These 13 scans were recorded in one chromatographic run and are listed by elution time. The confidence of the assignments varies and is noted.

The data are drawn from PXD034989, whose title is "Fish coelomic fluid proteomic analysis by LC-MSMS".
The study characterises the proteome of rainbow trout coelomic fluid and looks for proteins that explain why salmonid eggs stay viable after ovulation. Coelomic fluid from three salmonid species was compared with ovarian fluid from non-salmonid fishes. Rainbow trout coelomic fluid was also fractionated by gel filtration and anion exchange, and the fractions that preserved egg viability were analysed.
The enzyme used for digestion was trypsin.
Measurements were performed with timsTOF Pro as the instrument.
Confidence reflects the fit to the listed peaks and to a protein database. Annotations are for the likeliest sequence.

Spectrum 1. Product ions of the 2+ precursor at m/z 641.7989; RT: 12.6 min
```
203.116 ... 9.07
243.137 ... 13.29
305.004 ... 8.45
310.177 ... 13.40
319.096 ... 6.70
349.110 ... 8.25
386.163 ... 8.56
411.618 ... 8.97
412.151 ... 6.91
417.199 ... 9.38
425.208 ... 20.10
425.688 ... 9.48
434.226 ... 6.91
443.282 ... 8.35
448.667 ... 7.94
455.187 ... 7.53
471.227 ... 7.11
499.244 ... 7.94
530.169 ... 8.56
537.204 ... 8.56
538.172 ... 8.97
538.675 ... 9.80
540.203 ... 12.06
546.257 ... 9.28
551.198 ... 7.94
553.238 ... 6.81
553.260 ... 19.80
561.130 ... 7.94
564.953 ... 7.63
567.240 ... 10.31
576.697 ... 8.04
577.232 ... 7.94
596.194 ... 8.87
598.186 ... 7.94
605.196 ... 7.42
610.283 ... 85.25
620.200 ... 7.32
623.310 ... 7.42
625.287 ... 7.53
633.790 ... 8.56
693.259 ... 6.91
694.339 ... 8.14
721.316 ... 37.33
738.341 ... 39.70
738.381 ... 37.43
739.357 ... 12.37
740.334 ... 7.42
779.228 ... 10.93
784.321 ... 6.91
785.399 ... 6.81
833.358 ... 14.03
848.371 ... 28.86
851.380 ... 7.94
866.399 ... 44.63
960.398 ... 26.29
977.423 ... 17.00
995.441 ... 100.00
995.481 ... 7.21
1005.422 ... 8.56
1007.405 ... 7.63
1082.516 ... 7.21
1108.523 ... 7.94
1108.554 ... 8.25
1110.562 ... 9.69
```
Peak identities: y2 at 310.177, y4 at 553.260, y5 at 610.283, y6 at 738.341, y7 at 866.399, y8 at 995.441, y9 at 1108.523, b4 at 417.199, y6-NH3 at 721.316, y8-H2O at 977.423, y9-NH3²⁺ at 546.257, internal EQQ at 386.163
Candidate: SSIEQQGQDYK
Match confidence: 99%
Next best: -

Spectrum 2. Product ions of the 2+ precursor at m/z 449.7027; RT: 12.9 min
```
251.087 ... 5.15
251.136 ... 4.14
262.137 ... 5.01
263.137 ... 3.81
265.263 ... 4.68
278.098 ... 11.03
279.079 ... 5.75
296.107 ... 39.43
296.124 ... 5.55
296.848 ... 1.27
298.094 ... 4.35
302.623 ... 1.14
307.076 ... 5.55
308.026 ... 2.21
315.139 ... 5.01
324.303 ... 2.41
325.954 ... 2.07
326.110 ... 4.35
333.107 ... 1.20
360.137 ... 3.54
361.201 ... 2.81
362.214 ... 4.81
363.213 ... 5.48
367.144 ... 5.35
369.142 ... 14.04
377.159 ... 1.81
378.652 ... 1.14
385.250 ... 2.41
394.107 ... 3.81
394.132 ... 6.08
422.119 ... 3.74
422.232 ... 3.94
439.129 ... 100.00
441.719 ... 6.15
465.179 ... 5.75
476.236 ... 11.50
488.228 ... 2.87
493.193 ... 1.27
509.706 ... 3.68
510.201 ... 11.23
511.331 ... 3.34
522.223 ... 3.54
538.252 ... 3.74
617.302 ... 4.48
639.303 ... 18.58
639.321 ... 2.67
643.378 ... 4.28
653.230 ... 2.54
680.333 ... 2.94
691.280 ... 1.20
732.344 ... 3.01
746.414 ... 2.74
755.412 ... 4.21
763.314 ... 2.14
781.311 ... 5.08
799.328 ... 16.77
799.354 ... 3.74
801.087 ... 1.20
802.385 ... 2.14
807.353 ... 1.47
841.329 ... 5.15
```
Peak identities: y2 at 262.137, y3 at 361.201, y4 at 476.236, y5 at 639.303, y6 at 799.328, y6-H2O at 781.311
Candidate: VC[+57.0215]YDVDK
Match confidence: 90%
Next best: -

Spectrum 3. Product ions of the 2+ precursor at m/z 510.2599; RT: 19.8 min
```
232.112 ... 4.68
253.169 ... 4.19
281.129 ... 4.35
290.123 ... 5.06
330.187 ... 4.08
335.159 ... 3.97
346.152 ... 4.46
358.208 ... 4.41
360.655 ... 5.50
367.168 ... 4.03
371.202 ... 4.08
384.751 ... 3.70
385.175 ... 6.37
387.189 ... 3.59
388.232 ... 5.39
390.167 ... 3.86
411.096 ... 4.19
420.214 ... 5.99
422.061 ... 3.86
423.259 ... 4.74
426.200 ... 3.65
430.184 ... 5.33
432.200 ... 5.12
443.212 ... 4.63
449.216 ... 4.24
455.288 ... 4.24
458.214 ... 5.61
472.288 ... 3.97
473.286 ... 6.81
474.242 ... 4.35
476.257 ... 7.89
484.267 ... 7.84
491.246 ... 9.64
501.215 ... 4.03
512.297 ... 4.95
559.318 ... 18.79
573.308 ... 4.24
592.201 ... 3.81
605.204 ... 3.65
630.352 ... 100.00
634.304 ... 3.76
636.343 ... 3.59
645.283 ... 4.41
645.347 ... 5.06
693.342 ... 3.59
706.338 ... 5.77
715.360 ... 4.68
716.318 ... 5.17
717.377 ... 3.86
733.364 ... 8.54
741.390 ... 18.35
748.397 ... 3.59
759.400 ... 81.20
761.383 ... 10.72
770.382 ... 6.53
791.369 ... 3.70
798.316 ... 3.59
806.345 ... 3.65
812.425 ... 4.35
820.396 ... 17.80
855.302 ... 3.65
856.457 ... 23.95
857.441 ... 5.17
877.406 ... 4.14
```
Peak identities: y4 at 472.288, y5 at 559.318, y6 at 630.352, y7 at 759.400, y8 at 856.457, b3 at 390.167, b6 at 645.283, y3-NH3 at 358.208, y7-H2O at 741.390, y7-H2O²⁺ at 371.202, y8-NH3²⁺ at 420.214
Candidate: YPEASPTVR
Match confidence: 99%
Next best: -

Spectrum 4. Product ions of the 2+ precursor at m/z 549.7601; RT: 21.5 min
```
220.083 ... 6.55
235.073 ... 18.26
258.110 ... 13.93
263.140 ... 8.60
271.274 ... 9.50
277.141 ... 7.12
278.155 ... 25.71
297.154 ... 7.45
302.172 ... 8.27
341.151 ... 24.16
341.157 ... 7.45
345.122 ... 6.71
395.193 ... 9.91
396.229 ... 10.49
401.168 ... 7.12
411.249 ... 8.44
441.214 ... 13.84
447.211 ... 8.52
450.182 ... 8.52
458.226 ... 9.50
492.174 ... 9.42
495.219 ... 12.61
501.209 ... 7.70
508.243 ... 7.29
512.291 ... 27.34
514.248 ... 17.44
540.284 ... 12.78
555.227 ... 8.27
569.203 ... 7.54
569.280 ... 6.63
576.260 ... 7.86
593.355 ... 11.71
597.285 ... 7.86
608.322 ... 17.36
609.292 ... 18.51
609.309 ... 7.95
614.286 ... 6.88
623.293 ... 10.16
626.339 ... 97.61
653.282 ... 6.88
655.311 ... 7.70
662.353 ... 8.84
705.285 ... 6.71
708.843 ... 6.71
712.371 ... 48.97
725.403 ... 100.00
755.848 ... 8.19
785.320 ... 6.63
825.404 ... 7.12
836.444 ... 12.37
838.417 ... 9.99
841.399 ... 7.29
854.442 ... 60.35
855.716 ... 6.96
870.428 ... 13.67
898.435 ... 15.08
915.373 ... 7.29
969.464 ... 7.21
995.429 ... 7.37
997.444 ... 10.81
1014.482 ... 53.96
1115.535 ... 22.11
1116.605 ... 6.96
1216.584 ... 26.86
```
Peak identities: y2 at 278.155, y3 at 441.214, y4 at 540.284, y6 at 712.371, y7 at 841.399, y8 at 898.435, y9 at 969.464, b3 at 258.110
Candidate: EAGETAVYMK
Match confidence: 90%
Next best: -

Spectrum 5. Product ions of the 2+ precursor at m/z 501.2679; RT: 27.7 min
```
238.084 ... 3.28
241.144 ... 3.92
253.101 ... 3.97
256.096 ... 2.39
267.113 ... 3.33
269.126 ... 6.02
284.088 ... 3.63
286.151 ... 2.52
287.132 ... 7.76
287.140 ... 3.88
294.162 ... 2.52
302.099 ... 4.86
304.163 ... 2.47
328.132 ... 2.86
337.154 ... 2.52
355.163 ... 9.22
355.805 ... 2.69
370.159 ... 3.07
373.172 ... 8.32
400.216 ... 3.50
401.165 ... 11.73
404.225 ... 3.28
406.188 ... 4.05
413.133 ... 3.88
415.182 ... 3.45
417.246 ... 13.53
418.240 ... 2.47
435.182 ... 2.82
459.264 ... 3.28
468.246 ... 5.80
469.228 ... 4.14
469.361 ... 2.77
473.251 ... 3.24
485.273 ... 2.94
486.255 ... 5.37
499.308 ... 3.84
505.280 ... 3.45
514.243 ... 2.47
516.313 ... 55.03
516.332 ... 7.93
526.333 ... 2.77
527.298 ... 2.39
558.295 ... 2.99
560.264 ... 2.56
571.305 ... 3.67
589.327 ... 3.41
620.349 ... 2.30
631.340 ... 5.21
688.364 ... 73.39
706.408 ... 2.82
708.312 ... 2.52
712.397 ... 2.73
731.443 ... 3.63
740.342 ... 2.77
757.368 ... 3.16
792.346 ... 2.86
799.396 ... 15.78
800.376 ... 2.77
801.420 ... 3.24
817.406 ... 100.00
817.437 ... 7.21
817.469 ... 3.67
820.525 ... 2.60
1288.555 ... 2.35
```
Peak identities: y2 at 304.163, y3 at 417.246, y4 at 516.313, y5 at 631.340, y6 at 688.364, y7 at 817.406, y2-H2O at 286.151, y2-NH3 at 287.132, y3-NH3 at 400.216, y7-H2O at 799.396, y7-NH3 at 800.376, internal EGD-H2O at 284.088, internal EGD at 302.099, internal EGDV at 401.165, internal IEGD at 415.182
Candidate: AIEGDVIER
Match confidence: 99%
Next best: -

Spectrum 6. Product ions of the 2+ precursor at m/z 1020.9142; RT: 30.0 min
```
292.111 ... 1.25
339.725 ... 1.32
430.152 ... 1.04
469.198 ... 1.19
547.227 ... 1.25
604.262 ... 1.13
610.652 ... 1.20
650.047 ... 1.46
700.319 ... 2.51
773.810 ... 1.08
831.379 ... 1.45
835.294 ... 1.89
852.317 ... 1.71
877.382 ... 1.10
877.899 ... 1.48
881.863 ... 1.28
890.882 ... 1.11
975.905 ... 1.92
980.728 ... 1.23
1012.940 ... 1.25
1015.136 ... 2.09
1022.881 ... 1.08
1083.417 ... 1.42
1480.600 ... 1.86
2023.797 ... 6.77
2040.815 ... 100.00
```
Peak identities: y6 at 700.319, y12 at 1480.600, parent at 2040.815
Candidate: EC[+57.0215]LSAC[+57.0215]ETDQFQC[+57.0215]AHGK
Match confidence: 60%
Next best: other, 40%

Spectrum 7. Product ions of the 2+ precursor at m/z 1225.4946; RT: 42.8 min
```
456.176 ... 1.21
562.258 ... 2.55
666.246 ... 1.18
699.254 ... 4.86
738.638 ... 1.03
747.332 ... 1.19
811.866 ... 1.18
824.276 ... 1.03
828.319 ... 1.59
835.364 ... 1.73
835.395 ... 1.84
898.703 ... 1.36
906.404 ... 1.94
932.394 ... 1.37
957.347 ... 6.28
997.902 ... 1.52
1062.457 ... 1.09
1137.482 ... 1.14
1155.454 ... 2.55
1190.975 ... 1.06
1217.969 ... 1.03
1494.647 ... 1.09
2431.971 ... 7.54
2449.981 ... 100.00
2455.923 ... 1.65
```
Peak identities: y5 at 562.258, y7 at 835.364, y8 at 906.404, y10 at 1137.482, y14²⁺ at 747.332, y18²⁺ at 997.902, b3 at 456.176, b5 at 699.254, b6 at 828.319, b7 at 957.347, b9 at 1155.454, parent at 2449.981
Candidate: YYEQDEEPTGTC[+57.0215]AAC[+57.0215]ITGDNR
Match confidence: 90%
Next best: -

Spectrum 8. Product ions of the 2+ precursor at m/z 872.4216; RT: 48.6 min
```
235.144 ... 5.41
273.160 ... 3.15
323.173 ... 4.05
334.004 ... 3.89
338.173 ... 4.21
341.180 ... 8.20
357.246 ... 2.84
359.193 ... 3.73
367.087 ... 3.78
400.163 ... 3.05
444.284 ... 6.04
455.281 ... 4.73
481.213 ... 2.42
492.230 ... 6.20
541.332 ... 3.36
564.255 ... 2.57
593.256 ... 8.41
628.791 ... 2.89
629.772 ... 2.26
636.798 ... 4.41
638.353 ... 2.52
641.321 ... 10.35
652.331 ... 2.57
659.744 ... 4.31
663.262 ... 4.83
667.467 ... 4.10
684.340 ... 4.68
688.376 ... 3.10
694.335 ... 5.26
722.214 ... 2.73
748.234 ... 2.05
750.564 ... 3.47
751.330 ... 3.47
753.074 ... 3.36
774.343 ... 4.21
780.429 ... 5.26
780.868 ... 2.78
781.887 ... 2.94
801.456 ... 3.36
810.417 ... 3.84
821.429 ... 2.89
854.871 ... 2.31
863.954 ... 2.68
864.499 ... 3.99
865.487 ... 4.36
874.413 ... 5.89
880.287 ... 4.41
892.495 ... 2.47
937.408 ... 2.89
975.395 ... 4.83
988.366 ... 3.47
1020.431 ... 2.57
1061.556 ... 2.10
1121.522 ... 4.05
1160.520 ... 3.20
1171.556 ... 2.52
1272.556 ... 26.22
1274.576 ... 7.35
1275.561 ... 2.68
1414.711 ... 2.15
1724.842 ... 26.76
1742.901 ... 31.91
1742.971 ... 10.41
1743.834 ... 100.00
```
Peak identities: y6 at 774.343, y7 at 937.408, y10 at 1272.556, b4 at 359.193, b4-H2O at 341.180, b7-H2O at 688.376, parent at 1743.834
Candidate: ALSSLPHTYDYSAYR
Match confidence: 90%
Next best: -

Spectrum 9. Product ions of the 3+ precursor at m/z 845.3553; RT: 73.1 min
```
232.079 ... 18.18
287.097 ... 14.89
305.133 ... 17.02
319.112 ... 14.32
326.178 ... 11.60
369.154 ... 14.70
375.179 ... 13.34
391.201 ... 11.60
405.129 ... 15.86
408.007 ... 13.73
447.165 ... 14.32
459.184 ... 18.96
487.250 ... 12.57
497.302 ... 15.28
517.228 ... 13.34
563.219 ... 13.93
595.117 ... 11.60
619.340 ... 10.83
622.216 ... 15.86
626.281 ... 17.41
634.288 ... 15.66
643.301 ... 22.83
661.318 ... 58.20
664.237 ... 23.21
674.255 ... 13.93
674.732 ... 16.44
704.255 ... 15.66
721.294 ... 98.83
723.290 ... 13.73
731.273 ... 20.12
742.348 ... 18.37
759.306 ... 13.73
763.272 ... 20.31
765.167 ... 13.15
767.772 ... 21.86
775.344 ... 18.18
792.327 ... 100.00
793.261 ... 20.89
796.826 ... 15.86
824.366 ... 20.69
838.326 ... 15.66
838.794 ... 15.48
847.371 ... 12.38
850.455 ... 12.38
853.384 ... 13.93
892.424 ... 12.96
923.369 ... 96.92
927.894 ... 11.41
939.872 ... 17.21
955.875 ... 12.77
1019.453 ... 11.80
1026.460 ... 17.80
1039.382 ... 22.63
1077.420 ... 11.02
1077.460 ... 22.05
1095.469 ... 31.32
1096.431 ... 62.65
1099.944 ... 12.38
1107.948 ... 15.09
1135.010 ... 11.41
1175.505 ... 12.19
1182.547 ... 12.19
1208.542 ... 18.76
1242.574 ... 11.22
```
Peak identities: y7 at 721.294, y8 at 792.327, y9 at 923.369, b6 at 661.318, b10 at 1095.469, b11 at 1208.542, y7-NH3 at 704.255, y11-H2O at 1077.420, b6-H2O at 643.301, b10-H2O at 1077.460, internal GND at 287.097
Candidate: ASYPELTSDMLC[+57.0215]AGDMAGGNDAC[+57.0215]K
Match confidence: 90%
Next best: -

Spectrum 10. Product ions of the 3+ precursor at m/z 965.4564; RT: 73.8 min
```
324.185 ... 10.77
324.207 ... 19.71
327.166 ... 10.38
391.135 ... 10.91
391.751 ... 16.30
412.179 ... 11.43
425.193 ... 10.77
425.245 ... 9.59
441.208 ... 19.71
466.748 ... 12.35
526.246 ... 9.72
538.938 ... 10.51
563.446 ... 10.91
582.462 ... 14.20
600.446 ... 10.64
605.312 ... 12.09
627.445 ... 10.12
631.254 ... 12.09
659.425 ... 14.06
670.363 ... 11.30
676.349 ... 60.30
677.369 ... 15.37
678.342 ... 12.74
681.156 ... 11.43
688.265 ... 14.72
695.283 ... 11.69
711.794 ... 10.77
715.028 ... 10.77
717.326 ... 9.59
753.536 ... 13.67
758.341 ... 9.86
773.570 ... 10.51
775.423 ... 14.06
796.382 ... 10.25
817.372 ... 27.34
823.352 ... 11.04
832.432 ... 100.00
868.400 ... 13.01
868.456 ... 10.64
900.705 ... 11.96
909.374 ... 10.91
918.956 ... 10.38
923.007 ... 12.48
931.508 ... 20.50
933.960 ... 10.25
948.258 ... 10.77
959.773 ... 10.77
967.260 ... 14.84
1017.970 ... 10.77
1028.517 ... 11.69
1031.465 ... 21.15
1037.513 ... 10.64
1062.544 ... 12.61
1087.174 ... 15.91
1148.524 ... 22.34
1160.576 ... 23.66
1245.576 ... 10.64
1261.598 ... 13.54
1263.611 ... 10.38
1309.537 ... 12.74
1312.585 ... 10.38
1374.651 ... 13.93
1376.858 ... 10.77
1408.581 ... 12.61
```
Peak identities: y5 at 605.312, y6 at 676.349, y7 at 775.423, y8 at 832.432, y9 at 931.508, y11 at 1160.576, b10 at 1031.465, y10-NH3 at 1028.517, y19-NH3²⁺ at 1037.513, b4-H2O at 327.166, b5-H2O at 441.208, parent-NH3³⁺ at 959.773
Candidate: GVTSNAC[+57.0215]NINC[+57.0215]SELLTDNVGVAINC[+57.0215]AK
Match confidence: 90%
Next best: -

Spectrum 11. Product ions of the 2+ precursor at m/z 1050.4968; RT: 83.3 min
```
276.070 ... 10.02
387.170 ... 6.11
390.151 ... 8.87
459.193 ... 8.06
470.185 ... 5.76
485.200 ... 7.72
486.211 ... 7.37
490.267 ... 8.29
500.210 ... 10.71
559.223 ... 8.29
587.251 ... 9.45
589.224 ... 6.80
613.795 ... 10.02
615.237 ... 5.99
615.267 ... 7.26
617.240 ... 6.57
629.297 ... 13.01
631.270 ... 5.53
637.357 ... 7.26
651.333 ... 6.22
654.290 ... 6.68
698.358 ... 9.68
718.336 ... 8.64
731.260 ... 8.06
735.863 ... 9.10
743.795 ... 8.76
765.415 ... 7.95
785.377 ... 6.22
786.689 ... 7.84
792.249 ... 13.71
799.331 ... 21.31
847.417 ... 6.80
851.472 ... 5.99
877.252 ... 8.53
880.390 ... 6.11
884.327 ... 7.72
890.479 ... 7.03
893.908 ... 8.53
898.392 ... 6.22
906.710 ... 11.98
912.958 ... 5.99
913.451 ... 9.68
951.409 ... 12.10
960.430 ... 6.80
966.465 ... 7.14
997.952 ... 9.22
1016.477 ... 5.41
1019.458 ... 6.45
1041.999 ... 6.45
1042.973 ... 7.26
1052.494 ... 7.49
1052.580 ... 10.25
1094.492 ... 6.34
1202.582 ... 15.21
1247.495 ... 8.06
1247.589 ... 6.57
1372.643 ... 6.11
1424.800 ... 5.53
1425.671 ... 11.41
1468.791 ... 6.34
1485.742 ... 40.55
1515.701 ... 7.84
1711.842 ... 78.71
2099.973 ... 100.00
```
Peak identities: y10 at 1202.582, y11²⁺ at 651.333, y13 at 1485.742, y15 at 1711.842, y16²⁺ at 912.958, b2 at 276.070, b4 at 486.211, b5 at 615.237, b7 at 799.331, b8 at 898.392, y15-H2O²⁺ at 847.417, b8-H2O at 880.390, a5 at 587.251, parent at 2099.973, y16²⁺ M+1 at 913.451
Candidate: C[+57.0215]DLPEPSVQFYQDIGGFK
Match confidence: 90%
Next best: -

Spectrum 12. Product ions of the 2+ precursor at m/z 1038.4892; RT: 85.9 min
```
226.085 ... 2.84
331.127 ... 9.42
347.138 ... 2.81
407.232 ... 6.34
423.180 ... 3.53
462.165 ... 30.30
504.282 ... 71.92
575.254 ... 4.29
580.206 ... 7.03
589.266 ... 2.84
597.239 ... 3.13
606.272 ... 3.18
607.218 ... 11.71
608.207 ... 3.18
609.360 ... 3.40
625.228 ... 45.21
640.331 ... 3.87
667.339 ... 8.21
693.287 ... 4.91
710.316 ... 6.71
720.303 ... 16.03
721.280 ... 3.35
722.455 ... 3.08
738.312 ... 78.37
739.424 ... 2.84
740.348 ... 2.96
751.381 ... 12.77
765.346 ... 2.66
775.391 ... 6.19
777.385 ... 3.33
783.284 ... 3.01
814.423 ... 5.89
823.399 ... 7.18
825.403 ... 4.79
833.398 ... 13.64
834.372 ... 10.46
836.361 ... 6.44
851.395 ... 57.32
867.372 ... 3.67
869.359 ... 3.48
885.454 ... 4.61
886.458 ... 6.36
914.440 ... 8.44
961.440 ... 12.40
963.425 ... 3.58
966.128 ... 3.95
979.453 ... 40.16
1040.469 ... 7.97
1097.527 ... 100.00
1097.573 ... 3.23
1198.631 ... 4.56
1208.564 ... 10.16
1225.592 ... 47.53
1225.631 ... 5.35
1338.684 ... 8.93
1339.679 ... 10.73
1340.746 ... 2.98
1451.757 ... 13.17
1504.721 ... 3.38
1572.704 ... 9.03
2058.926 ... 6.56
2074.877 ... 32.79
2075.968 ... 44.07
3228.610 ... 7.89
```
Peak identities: y3 at 407.232, y4 at 504.282, y5 at 667.339, y6 at 814.423, y7 at 885.454, y9 at 1097.527, y10 at 1225.592, y11 at 1338.684, y12 at 1451.757, b3 at 331.127, b4 at 462.165, b5 at 625.228, b6 at 738.312, b7 at 851.395, b8 at 979.453, b13 at 1572.704, y10-NH3 at 1208.564, b5-H2O at 607.218, b5-NH3 at 608.207, b6-H2O at 720.303, b6-NH3 at 721.280, b7-H2O at 833.398, b7-NH3 at 834.372, b8-H2O at 961.440, a6 at 710.316, a7 at 823.399, parent at 2075.968, internal SQM at 347.138, y11 M+1 at 1339.679
Candidate: DSQMYLIQPDAFYPPYK
Match confidence: 99%
Next best: -

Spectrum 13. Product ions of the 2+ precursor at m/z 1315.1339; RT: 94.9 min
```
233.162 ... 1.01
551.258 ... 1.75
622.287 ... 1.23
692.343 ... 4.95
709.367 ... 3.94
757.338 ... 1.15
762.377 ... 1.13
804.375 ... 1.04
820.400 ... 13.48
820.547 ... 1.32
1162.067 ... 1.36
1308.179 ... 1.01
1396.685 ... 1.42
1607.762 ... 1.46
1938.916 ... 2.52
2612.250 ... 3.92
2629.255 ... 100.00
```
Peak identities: y5 at 622.287, b6 at 692.343, b7 at 820.400, b14 at 1607.762, y14-H2O²⁺ at 804.375, parent at 2629.255
Candidate: FC[+57.0215]ASLLQPSETLEMSVTLMSQEK
Match confidence: 60%
Next best: other, 40%